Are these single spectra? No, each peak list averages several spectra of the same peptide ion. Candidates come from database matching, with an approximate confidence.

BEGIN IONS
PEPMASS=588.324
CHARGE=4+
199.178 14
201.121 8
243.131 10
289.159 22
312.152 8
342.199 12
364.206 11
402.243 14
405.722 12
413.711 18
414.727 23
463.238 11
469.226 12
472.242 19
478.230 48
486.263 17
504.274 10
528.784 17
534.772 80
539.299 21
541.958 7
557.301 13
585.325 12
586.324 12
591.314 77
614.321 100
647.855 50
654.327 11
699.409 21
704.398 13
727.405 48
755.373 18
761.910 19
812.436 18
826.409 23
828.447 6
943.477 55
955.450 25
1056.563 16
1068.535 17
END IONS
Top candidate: RLSEAGITDLLILEATDHIGGR (99%)
Modifications: none
Molecular formula: C101H172N30O34
Protein match: Polyamine oxidase 1 (MPAO1, O64411)
Position in protein: 50-71
Protein's organism: Zea mays
Order taken from the database: R1-E4, G20-R22
Assignments:
- 289.159: y(3)+
- 402.243: y(4)+
- 539.299: y(5)+
- 654.327: y(6)+
- 755.373: y(7)+
- 826.409: y(8)+
- 413.711: y(8)++
- 955.450: y(9)+
- 478.230: y(9)++
- 1068.535: y(10)+
- 534.772: y(10)++
- 591.314: y(11)++
- 647.855: y(12)++
- 704.398: y(13)++
- 761.910: y(14)++
- 812.436: y(15)++
- 541.958: y(15)+++
- 486.263: b(4)+
- 557.301: b(5)+
- 614.321: b(6)+
- 727.405: b(7)+
- 364.206: b(7)++
- 828.447: b(8)+
- 414.727: b(8)++
- 943.477: b(9)+
- 472.242: b(9)++
- 1056.563: b(10)+
- 528.784: b(10)++
- 585.325: b(11)++
- 405.722: b(8)-H2O++
- 463.238: b(9)-H2O++
- 586.324: a(6)+
- 699.409: a(7)+
- 201.121: internal-LS
- 243.131: internal-LE
- 342.199: internal-DLL

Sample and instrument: This one is from Zea mays. Peptide fragmentation: CID.